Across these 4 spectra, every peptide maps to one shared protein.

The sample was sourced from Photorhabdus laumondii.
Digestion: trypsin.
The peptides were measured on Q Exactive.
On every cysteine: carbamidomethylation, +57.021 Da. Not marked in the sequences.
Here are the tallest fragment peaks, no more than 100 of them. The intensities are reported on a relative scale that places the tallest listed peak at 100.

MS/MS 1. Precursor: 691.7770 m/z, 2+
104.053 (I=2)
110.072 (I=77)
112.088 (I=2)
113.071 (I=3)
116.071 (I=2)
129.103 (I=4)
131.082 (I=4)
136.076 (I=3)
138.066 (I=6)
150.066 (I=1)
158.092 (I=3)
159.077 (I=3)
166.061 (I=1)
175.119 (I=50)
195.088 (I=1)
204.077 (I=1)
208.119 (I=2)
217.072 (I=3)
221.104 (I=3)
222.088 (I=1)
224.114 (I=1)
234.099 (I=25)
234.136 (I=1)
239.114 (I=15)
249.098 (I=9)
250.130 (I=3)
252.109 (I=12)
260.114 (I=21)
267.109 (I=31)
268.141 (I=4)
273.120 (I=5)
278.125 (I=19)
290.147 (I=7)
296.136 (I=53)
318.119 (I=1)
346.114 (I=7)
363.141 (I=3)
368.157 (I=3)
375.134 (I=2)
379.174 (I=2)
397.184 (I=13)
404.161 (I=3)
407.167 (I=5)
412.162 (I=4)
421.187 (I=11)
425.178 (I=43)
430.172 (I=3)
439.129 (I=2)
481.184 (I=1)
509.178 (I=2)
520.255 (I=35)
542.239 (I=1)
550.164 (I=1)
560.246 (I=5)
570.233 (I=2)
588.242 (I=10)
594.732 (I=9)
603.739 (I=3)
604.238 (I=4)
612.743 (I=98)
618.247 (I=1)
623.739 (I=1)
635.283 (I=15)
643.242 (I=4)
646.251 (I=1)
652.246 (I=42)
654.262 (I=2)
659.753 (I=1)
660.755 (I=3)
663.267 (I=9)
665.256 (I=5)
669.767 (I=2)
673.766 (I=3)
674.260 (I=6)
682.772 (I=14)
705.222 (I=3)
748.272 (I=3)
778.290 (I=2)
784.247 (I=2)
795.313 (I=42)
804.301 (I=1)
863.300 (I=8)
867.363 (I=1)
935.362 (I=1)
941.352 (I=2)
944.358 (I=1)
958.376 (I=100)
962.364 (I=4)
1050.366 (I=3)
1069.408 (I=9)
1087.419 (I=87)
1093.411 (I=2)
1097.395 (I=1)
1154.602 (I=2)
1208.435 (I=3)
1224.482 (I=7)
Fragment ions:
| m/z | ion |
|---|---|
| 175.119 | y(1) +R |
| 290.147 | y(2) +D |
| 421.187 | y(3) +M |
| 520.255 | y(4) +V |
| 635.283 | y(5) +D |
| 795.313 | y(6) +C |
| 958.376 | y(7) +Y |
| 1087.419 | y(8) +E |
| 1224.482 | y(9) +H |
| 612.743 | y(9)^2+ |
| 663.267 | y(10)^2+ +T |
| 159.077 | b(2) +GT |
| 296.136 | b(3) +H |
| 425.178 | b(4) +E |
| 588.242 | b(5) +Y |
| 748.272 | b(6) +C |
| 863.300 | b(7) +D |
| 962.364 | b(8) +V |
| 1093.411 | b(9) +M |
| 1208.435 | b(10) +D |
| 158.092 | y(1)-17 |
| 273.120 | y(2)-17 |
| 404.161 | y(3)-17 |
| 778.290 | y(6)-17 |
| 941.352 | y(7)-17 |
| 1069.408 | y(8)-18 |
| 603.739 | y(9)-18^2+ |
| 654.262 | y(10)-18^2+ |
| 278.125 | b(3)-18 |
| 407.167 | b(4)-18 |
| 570.233 | b(5)-18 |
| 944.358 | b(8)-18 |
| 131.082 | a(2) |
| 268.141 | a(3) |
| 397.184 | a(4) |
| 560.246 | a(5) |
| 682.772 | precursor-18^2+ |
| 221.104 | TH-18 internal |
| 239.114 | TH internal |
| 249.098 | HE-18 internal |
| 267.109 | HE internal |
| 368.157 | THE internal |
| 375.134 | CDV internal |
| 412.162 | HEY-18 internal |
| 430.172 | HEY internal |
| 439.129 | YCD internal |
| 104.053 | immonium M |
| 110.072 | immonium H |
| 112.088 | immonium R-17 |
| 136.076 | immonium Y |
| 604.238 | y(9)-18^2+ M+1 |
Assignment: GTHEYCDVMDR (confidence 0.99)

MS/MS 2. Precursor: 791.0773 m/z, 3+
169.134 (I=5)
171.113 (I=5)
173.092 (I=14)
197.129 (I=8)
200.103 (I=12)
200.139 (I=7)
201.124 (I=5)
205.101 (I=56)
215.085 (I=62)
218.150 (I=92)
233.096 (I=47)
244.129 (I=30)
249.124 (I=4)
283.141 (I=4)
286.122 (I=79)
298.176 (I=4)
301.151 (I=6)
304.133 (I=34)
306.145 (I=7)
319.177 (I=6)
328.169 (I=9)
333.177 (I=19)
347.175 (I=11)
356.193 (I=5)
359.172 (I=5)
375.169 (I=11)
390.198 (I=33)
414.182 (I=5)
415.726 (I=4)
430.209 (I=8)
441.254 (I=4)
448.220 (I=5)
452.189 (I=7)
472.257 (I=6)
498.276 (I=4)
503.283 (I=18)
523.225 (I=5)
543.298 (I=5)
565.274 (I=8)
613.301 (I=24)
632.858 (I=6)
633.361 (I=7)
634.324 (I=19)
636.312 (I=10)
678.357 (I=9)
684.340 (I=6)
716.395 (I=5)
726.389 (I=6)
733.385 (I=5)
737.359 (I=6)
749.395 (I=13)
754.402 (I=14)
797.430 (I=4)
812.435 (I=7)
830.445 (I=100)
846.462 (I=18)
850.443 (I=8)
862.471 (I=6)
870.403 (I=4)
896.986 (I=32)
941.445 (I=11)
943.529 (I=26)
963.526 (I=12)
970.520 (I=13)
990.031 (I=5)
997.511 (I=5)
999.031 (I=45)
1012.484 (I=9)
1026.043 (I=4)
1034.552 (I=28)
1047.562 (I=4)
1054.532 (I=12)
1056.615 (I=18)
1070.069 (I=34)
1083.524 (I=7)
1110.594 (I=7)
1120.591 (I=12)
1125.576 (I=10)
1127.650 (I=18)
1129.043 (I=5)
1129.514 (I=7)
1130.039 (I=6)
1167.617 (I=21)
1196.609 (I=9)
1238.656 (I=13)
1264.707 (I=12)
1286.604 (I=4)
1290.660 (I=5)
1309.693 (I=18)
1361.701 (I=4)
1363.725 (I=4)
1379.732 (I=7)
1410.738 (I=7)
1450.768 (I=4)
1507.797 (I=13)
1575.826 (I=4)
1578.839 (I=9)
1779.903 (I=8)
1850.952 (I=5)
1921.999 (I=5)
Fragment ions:
| m/z | ion |
|---|---|
| 218.150 | y(2) +AK |
| 333.177 | y(3) +D |
| 390.198 | y(4) +G |
| 503.283 | y(5) +L |
| 634.324 | y(6) +M |
| 733.385 | y(7) +V |
| 830.445 | y(8) +P |
| 415.726 | y(8)^2+ |
| 943.529 | y(9) +I |
| 1056.615 | y(10) +I |
| 1127.650 | y(11) +A |
| 1264.707 | y(12) +H |
| 632.858 | y(12)^2+ |
| 1379.732 | y(13) +D |
| 1450.768 | y(14) +A |
| 1507.797 | y(15) +G |
| 754.402 | y(15)^2+ |
| 1578.839 | y(16) +A |
| 846.462 | y(17)^2+ +L |
| 896.986 | y(18)^2+ +T |
| 970.520 | y(19)^2+ +F |
| 999.031 | y(20)^2+ +G |
| 1034.552 | y(21)^2+ +A |
| 1070.069 | y(22)^2+ +A |
| 1120.591 | y(23)^2+ +T |
| 233.096 | b(2) +MT |
| 304.133 | b(3) +A |
| 375.169 | b(4) +A |
| 200.139 | y(2)-18 |
| 201.124 | y(2)-17 |
| 812.435 | y(8)-18 |
| 990.031 | y(20)-18^2+ |
| 1026.043 | y(21)-17^2+ |
| 215.085 | b(2)-18 |
| 286.122 | b(3)-18 |
| 414.182 | b(5)-18 |
| 205.101 | a(2) |
| 347.175 | a(4) |
| 169.134 | PV-28 internal |
| 171.113 | LG internal |
| 173.092 | TA internal |
| 197.129 | PV internal |
| 200.103 | AAG internal |
| 244.129 | TAA internal |
| 249.124 | FT internal |
| 301.151 | TAAG internal |
| 306.145 | GFT internal |
| 328.169 | PVM internal |
| 441.254 | IPVM internal |
| 498.276 | PVMLG internal |
| 613.301 | PVMLGD internal |
| 633.361 | y(12)^2+ M+1 |
Assignment: MTAAGFTLAGADHAIIPVMLGDAK (confidence 0.99)

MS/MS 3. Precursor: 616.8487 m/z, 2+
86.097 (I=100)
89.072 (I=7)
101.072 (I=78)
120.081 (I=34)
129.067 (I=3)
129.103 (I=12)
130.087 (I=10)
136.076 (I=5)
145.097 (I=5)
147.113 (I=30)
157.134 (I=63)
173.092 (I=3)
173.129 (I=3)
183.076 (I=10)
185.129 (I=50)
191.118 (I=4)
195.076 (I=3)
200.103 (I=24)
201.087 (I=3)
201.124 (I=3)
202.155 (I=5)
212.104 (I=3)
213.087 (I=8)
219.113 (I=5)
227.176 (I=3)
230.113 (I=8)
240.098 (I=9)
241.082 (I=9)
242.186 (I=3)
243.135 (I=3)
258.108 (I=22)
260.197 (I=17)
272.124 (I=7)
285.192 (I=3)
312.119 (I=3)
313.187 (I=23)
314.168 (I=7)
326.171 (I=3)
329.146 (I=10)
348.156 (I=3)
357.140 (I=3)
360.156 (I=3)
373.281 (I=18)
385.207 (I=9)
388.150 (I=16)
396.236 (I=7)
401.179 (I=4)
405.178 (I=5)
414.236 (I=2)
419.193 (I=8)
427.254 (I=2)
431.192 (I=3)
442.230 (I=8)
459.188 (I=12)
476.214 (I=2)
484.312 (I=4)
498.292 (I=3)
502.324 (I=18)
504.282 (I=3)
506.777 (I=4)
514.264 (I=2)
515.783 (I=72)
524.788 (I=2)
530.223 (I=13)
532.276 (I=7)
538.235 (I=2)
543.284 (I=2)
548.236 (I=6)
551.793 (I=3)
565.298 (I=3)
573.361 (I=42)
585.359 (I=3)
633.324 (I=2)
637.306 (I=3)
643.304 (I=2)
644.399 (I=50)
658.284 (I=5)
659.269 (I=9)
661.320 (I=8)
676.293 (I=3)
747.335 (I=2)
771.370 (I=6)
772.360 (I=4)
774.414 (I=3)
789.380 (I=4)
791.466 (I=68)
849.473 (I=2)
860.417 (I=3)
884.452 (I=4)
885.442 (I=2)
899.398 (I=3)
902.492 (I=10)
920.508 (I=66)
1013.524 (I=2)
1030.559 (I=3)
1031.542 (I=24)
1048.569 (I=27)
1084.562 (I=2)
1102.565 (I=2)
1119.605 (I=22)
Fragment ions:
| m/z | ion |
|---|---|
| 147.113 | y(1) +K |
| 260.197 | y(2) +L |
| 373.281 | y(3) +L |
| 502.324 | y(4) +E |
| 573.361 | y(5) +A |
| 644.399 | y(6) +A |
| 791.466 | y(7) +F |
| 396.236 | y(7)^2+ |
| 920.508 | y(8) +E |
| 1048.569 | y(9) +Q |
| 524.788 | y(9)^2+ |
| 1119.605 | y(10) +A |
| 185.129 | b(2) +LA |
| 313.187 | b(3) +Q |
| 442.230 | b(4) +E |
| 860.417 | b(8) |
| 129.103 | y(1)-18 |
| 130.087 | y(1)-17 |
| 242.186 | y(2)-18 |
| 484.312 | y(4)-18 |
| 902.492 | y(8)-18 |
| 1030.559 | y(9)-18 |
| 1031.542 | y(9)-17 |
| 515.783 | y(9)-18^2+ |
| 551.793 | y(10)-17^2+ |
| 643.304 | b(6)-17 |
| 157.134 | a(2) |
| 285.192 | a(3) |
| 414.236 | a(4) |
| 173.092 | AE-28 internal |
| 183.076 | AE-18 internal |
| 191.118 | FA-28 internal |
| 200.103 | AQ internal |
| 201.087 | AE internal |
| 219.113 | FA internal |
| 227.176 | LL internal |
| 230.113 | QE-28 internal |
| 240.098 | QE-18 internal |
| 243.135 | EL internal |
| 258.108 | QE internal |
| 272.124 | AAE internal |
| 314.168 | AEL internal |
| 329.146 | AQE internal |
| 348.156 | EFA internal |
| 385.207 | AAEL internal |
| 405.178 | QEF internal |
| 419.193 | EFAA internal |
| 427.254 | AELL internal |
| 476.214 | AQEF internal |
| 86.097 | immonium L/I |
| 101.072 | immonium Q |
| 120.081 | immonium F |
Assignment: LAQEFAAELLK (confidence 0.99)

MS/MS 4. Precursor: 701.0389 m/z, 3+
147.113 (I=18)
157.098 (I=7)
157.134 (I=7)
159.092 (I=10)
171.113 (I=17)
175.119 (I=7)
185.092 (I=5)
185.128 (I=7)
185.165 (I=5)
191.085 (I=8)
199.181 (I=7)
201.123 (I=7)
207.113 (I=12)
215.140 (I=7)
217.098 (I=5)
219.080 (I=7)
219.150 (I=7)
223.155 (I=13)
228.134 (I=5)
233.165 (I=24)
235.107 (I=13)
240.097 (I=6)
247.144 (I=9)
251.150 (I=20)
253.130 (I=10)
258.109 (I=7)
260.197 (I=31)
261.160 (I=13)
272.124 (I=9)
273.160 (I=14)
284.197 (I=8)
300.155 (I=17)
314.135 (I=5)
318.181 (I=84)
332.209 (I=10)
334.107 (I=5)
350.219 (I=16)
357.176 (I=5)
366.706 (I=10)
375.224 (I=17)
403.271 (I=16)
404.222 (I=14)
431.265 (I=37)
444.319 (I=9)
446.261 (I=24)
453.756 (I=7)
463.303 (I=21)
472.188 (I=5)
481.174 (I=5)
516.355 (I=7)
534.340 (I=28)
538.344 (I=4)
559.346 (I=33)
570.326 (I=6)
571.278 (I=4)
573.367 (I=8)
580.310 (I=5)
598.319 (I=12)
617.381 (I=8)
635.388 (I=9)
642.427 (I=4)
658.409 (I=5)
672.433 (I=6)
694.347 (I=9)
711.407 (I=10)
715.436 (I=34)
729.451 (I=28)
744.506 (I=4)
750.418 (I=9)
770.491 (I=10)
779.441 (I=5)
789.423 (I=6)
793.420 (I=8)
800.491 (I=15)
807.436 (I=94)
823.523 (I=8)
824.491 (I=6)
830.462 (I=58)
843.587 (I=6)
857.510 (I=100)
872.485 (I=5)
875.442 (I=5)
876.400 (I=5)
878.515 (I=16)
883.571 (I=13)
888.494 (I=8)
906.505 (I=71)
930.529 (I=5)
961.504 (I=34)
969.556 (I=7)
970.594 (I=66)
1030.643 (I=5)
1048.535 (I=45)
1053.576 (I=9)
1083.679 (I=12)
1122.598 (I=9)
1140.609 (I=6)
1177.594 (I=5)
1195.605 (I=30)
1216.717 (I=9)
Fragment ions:
| m/z | ion |
|---|---|
| 147.113 | y(1) +K |
| 260.197 | y(2) +L |
| 375.224 | y(3) +D |
| 446.261 | y(4) +A |
| 559.346 | y(5) +I |
| 658.409 | y(6) +V |
| 715.436 | y(7) +G |
| 830.462 | y(8) +D |
| 961.504 | y(9) +M |
| 1048.535 | y(10) +S |
| 1195.605 | y(11) +F |
| 251.150 | b(2) +HI |
| 350.219 | b(3) +V |
| 463.303 | b(4) +I |
| 534.340 | b(5) +A |
| 635.388 | b(6) +T |
| 750.418 | b(7) +D |
| 807.436 | b(8) +G |
| 404.222 | b(8)^2+ |
| 906.505 | b(9) +V |
| 453.756 | b(9)^2+ |
| 1053.576 | b(10) +F |
| 1140.609 | b(11) +S |
| 1177.594 | y(11)-18 |
| 332.209 | b(3)-18 |
| 617.381 | b(6)-18 |
| 366.706 | b(7)-18^2+ |
| 789.423 | b(8)-18 |
| 888.494 | b(9)-18 |
| 1122.598 | b(11)-18 |
| 223.155 | a(2) |
| 779.441 | a(8) |
| 878.515 | a(9) |
| 157.098 | GV internal |
| 157.134 | IA-28 internal |
| 185.128 | IA internal |
| 191.085 | SM-28 internal |
| 207.113 | FS-28 internal |
| 217.098 | FS-18 internal |
| 219.080 | SM internal |
| 219.150 | VF-28 internal |
| 235.107 | FS internal |
| 247.144 | VF internal |
| 272.124 | DGV internal |
| 284.197 | VIA internal |
| 300.155 | IAD internal |
| 334.107 | SMD internal |
| 481.174 | FSMD internal |
Assignment: HIVIATDGVFSMDGVIADLK (confidence 0.99)

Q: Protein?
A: 2-amino-3-ketobutyrate coenzyme A ligase (kbl, A0A6L9JRC1).

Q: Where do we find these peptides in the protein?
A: HIVIATDGVFSMDGVIADLK (175-194), GTHEYCDVMDR (224-234), MTAAGFTLAGADHAIIPVMLGDAK (313-336), LAQEFAAELLK (337-347).

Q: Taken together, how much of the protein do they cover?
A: 66 of its 398 residues (17%).